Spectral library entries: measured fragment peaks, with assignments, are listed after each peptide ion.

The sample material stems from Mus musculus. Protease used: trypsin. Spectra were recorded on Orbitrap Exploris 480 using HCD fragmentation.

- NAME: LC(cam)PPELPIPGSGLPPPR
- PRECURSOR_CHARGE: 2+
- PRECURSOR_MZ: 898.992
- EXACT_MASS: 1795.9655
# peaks
110.071 <17%>
120.081 <15%>
129.102 <10%>
130.065 <5%>
131.118 <9%>
136.076 <39%>
147.113 <5%>
159.092 <11%>
175.120 <9%> y1
183.149 <11%> int LP-CO
195.112 <6%> int PP
197.128 <4%>
199.181 <5%>
201.124 <4%>
211.143 <8%> int LP
217.082 <5%>
227.102 <11%> int PE
227.176 <4%>
233.164 <5%>
235.115 <4%>
246.127 <4%> a2
274.122 <11%> b2
288.119 <4%>
324.155 <19%> int PPE
340.190 <10%> int PEL
350.135 <4%>
353.720 <4%>
369.224 <4%> y3
409.244 <12%>
437.240 <30%> int PPEL
449.253 <4%> y4-NH3
466.277 <16%> y4
472.327 <5%>
550.327 <4%> int PELPI
579.221 <4%>
619.377 <5%>
647.377 <10%> int PPELPI
694.390 <7%>
706.438 <28%>
710.353 <4%> b6
762.433 <100%> y15++
777.364 <4%>
807.478 <7%>
819.524 <6%>
835.404 <8%>
848.394 <4%>
867.402 <4%>
877.489 <44%> y9
890.565 <7%>
954.540 <12%>
990.590 <4%>
1058.589 <5%>
1081.677 <10%>
1082.690 <18%>
1083.409 <4%>
1083.725 <5%>
1087.626 <75%> y11
1110.650 <5%>
1200.717 <10%> y12
1210.735 <7%>
1211.691 <6%>
1329.763 <4%> y13
1426.804 <12%> y14
1523.857 <11%> y15
Confidence: 99%